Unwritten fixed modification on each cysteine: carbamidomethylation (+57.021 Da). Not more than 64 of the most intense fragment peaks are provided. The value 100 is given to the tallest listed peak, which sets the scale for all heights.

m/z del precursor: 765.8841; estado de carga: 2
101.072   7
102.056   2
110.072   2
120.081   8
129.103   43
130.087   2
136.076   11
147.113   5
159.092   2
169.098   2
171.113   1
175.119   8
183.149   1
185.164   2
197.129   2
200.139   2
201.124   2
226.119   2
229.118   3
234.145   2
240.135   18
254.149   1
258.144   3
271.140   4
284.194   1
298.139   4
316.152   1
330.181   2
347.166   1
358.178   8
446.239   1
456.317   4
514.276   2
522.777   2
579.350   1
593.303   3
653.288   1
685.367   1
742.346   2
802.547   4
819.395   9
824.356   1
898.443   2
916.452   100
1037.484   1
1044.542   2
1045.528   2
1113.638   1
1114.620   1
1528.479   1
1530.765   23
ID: [Gln->pyro-Glu]-QFVEKPPEFVGDR 99%
Calculated monoisotopic mass: 1529.7514 Da
Error: +1.4 ppm
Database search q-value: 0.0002
Protein match: mannose-1-phosphate guanylyltransferase (Tb08.26N11.540, Q581X7)
Protein positions: 158-170
Taxon: Trypanosoma brucei
Peak labels: 916.452 y8; 1530.765 prec; 240.135 internal-EK-H2O; 819.395 y7; 120.081 imm. F; 175.119 y1; 358.178 b3; 101.072 imm. Q; 229.118 internal-VE; 258.144 internal-EK; 593.303 y5; 1044.542 y9; 330.181 a3; 522.777 y9^2; 898.443 y8-H2O; 102.056 imm. E; 201.124 internal-VE-CO; 347.166 y3; 446.239 y4

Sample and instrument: Sample: Trypanosoma brucei. Experimental condition: material: cells; time: bloodstream form. Peptides were produced with trypsin as the protease. Spectrometer: Q Exactive. Where isotope peaks gave a fragment's charge, it was converted to its singly charged m/z.